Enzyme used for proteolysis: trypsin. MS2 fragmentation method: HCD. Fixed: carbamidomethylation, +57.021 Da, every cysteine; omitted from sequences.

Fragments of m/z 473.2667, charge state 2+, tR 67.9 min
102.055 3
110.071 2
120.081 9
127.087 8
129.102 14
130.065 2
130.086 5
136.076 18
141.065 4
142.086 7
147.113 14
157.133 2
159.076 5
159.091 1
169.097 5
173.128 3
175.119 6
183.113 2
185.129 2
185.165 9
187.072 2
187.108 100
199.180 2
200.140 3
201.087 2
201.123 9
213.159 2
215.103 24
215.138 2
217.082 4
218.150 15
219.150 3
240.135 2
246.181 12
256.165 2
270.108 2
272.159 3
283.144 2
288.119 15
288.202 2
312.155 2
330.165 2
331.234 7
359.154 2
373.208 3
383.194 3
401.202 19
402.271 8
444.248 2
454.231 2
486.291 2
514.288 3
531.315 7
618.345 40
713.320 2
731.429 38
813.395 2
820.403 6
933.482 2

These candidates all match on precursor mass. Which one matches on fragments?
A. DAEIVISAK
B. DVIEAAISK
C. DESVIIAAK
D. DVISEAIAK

D: DVISEAIAK. Compare the matched b and y ions: 3 for A, 4 for B, 3 for C and 8 for D.

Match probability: 99%
Marked peaks: 102.055 E immonium, 129.102 y1-H2O, 130.086 y1-NH3, 147.113 y1, 157.133 internal-AI-CO, 185.129 internal-AI, 185.165 internal-VI-CO, 187.108 a2, 200.140 y2-H2O, 201.087 internal-EA, 201.123 y2-NH3, 213.159 internal-VI, 215.103 b2, 217.082 internal-SE, 218.150 y2, 256.165 internal-AIA, 270.108 internal-SEA-H2O, 288.119 internal-SEA, 312.155 internal-ISE-H2O, 330.165 internal-ISE, 331.234 y3, 401.202 internal-ISEA, 402.271 y4, 514.288 y5-NH3, 531.315 y5, 618.345 y6, 731.429 y7